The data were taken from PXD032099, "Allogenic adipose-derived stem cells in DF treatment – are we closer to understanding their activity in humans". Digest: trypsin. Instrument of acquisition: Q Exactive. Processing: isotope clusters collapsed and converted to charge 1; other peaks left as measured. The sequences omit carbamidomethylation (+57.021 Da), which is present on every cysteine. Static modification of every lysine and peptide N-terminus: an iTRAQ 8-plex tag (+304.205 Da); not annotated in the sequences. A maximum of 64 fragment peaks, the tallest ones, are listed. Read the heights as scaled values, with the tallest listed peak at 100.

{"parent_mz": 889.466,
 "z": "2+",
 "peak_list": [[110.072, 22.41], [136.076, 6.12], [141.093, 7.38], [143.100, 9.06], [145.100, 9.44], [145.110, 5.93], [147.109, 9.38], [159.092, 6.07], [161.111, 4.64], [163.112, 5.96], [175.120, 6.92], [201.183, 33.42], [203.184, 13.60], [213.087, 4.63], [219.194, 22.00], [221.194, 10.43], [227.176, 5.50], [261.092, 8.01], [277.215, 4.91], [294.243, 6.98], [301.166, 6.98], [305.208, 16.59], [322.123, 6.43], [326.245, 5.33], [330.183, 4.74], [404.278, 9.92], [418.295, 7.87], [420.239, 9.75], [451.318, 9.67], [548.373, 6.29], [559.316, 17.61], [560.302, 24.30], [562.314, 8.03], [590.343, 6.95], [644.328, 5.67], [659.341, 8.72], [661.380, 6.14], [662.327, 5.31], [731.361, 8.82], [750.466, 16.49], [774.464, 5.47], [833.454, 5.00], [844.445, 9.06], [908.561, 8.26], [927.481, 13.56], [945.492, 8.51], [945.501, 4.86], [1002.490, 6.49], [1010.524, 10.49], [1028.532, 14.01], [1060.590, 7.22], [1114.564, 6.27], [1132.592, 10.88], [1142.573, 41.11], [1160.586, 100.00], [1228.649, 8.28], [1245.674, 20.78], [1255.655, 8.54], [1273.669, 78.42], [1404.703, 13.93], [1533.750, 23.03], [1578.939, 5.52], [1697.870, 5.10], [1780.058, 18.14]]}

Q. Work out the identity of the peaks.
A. b1 (420.239), b3 (644.328), b4 (731.361), b5 (844.445), b6 (945.492), b8 (1160.586), b9 (1273.669), b10 (1404.703), b11 (1533.750), y2-H2O (227.176), b6-H2O (927.481), b7-H2O (1028.532), b8-H2O (1142.573), b9-H2O (1255.655), a8 (1132.592), a9 (1245.674), ME internal (261.092), imm. H (110.072)

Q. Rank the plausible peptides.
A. DSHSLTTNIMEIL
Match confidence: high, 99%

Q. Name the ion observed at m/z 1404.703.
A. m/z 1404.703 is labelled b10, which refers to the first 10 residues (DSHSLTTNIM), charge 1+.

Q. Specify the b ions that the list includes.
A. b1, b3, b4, b5, b6, b8, b9, b10 and b11.

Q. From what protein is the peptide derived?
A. Fibrinogen alpha chain (FGA, P02671), residues 101 to 113.